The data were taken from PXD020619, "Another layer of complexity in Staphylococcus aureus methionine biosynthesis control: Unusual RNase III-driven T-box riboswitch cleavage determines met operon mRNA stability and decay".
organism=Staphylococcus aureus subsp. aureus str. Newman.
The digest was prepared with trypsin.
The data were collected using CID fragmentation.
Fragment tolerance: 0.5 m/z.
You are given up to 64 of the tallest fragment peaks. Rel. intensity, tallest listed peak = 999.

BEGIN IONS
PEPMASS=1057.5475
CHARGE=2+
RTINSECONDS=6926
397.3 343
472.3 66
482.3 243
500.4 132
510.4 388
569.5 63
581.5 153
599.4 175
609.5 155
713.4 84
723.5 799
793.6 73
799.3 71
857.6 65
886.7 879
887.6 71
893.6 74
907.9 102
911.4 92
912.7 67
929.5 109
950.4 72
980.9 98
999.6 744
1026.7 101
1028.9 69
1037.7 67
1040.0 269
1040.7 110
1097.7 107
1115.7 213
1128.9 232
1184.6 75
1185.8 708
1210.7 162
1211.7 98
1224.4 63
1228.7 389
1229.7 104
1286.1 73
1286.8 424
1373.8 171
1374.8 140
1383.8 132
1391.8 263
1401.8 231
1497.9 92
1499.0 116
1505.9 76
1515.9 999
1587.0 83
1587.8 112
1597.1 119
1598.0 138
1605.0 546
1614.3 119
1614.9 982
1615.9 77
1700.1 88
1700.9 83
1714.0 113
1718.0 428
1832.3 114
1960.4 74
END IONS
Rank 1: ADITVVNDTGELYNVINQK(+8) - very strong
Modified residues: a heavy SILAC label on K19; Formula: C85[13C]6H148N22[15N]2O33; Calculated monoisotopic mass: 2113.0783 Da; Bond coverage: 14 of 18; Order taken from the database: A1-I3, N17-K19
Matched peaks: y(3) 397.3, a(5) 472.3, b(5)-H2O 482.3, b(5) 500.4, y(4) 510.4, b(6)-H2O 581.5, b(6) 599.4, y(5) 609.5, b(7) 713.4, y(6) 723.5, y(15)++ 857.6, y(7) 886.7, y(7) 13C 887.6, y(16)++ 907.9, b(9) 929.5, y(8) 999.6, b(11)-H2O 1097.7, b(11) 1115.7, y(9) 1128.9, y(10) 1185.8, b(12)-H2O 1210.7, b(12)-H2O 13C 1211.7, b(12) 1228.7, b(12) 13C 1229.7, y(11) 1286.8, b(13)-H2O 1373.8, b(13)-H2O 13C 1374.8, y(12)-H2O 1383.8, b(13) 1391.8, y(12) 1401.8, y(13)-H2O 1497.9, b(14) 1505.9, y(13) 1515.9, b(15)-H2O 1587.0, b(15)-NH3 1587.8, y(14)-NH3 1598.0, b(15) 1605.0, y(14) 1614.9, y(14) 13C 1615.9, y(15) 1714.0, b(16) 1718.0